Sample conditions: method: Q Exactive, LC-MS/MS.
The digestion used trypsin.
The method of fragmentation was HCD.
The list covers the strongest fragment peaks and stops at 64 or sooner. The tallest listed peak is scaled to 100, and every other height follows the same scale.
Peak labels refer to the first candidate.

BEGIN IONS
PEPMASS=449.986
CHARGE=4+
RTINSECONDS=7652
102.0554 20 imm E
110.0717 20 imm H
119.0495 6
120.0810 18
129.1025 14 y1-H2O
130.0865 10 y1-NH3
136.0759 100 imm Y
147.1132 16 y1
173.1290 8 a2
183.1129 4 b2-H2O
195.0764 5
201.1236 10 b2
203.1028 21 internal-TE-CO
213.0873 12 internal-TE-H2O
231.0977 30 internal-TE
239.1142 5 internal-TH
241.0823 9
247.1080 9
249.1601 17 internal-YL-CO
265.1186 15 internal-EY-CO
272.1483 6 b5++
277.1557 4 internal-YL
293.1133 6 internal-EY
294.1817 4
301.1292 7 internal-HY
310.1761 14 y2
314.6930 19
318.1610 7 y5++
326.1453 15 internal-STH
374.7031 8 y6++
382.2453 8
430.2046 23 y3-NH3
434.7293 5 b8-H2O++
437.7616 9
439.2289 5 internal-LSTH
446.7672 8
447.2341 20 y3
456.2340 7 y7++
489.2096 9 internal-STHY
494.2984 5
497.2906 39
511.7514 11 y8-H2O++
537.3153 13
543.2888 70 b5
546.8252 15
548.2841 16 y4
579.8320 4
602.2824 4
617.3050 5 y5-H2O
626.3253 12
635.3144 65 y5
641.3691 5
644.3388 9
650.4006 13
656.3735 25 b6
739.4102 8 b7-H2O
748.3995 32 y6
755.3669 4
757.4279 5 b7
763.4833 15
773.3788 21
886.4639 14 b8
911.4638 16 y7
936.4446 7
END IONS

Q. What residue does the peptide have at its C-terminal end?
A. Residue: lysine (K).

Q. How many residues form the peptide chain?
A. It contains 15 residues.

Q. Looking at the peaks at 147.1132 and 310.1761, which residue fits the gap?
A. Delta = 163.0629; match: tyrosine (Y) (residue mass 163.0633).

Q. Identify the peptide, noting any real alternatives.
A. LSRADLTEYLSTHYK, confident